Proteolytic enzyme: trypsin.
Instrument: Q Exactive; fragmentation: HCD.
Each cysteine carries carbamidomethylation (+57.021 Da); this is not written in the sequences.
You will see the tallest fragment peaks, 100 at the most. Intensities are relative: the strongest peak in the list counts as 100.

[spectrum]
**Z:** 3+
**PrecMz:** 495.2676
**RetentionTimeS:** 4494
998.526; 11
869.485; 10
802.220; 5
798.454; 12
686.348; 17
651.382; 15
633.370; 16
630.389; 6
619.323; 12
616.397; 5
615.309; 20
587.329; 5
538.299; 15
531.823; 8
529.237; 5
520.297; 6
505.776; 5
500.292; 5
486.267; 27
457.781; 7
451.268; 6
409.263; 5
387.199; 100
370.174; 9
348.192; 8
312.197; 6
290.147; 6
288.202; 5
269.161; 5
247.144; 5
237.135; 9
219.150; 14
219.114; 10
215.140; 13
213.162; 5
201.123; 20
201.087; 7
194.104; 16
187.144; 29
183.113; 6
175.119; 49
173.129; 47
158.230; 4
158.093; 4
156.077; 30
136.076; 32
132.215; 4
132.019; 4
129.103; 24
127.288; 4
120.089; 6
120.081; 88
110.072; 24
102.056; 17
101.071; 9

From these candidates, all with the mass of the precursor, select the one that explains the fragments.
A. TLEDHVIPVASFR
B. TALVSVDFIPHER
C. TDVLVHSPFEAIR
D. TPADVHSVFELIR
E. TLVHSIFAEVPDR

Choose E, TLVHSIFAEVPDR.

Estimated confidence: 99%
Fragment matches: 387.199: y3, 120.081: F immonium, 175.119: y1, 173.129: int SI-28, 187.144: a2, 486.267: y4, 110.072: H immonium, 201.123: int SI, 615.309: y5, 102.056: E immonium, 686.348: y6, 194.104: y3^2+, 633.370: b6-18, 651.382: b6, 538.299: b5, 215.140: b2, 798.454: b7, 998.526: b9, 869.485: b8, 219.114: int FA, 370.174: y3-17, 237.135: int VH, 348.192: int SIF, 201.087: int AE, 183.113: int SI-18, 520.297: b5-18, 290.147: y2, 451.268: b4, 213.162: int LV, 158.093: y1-17